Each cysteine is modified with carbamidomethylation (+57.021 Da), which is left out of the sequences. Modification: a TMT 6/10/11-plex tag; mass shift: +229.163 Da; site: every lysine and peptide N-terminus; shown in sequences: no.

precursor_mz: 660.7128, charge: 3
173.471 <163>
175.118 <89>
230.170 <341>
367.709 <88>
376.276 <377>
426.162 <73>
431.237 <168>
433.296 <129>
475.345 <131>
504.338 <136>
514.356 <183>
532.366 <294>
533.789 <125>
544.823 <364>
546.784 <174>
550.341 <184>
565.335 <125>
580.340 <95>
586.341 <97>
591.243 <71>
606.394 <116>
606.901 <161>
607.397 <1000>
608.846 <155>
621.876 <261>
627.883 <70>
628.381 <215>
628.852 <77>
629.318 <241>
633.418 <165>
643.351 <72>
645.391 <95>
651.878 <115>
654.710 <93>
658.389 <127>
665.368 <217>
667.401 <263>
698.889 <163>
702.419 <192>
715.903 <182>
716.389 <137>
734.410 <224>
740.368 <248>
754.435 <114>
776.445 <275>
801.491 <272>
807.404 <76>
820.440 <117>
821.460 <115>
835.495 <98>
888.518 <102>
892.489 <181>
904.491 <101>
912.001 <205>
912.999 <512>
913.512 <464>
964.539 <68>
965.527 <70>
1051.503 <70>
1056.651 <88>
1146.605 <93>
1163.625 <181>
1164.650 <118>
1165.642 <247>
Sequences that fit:
1. KEGLSDAGVDSSK (confident)
Modified residues: only the fixed ones
Elemental formula: C76[13C]12H149N18[15N]3O29
Calculated mass: 1979.1144 Da
Mass error: +1.1 ppm
Intensity explained: 21%
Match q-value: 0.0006
Protein match: Calcium-transporting ATPase (CHLRE_02g145100v5, A0A2K3E3U6)
Location: 59-71
Measured neutral mass: 1979.117 Da
Peptide ends: one end was not made by the enzyme
Order taken from the database: K1-D6
Peak identities:
* 230.170 = whole tag
* 376.276 = y1
* 544.823 = b6^2
* 550.341 = y3
* 580.340 = b7^2
* 608.846 = b8^2
* 654.710 = p-18^3
* 658.389 = b9^2
* 665.368 = y4
* 715.903 = b10^2
* 821.460 = y6
* 892.489 = y7

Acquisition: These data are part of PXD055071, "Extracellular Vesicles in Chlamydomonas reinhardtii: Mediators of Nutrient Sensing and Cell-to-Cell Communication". Source species: Chlamydomonas reinhardtii. Enzyme: trypsin. Mass spectrometer: Orbitrap Fusion. Fragmentation method: HCD.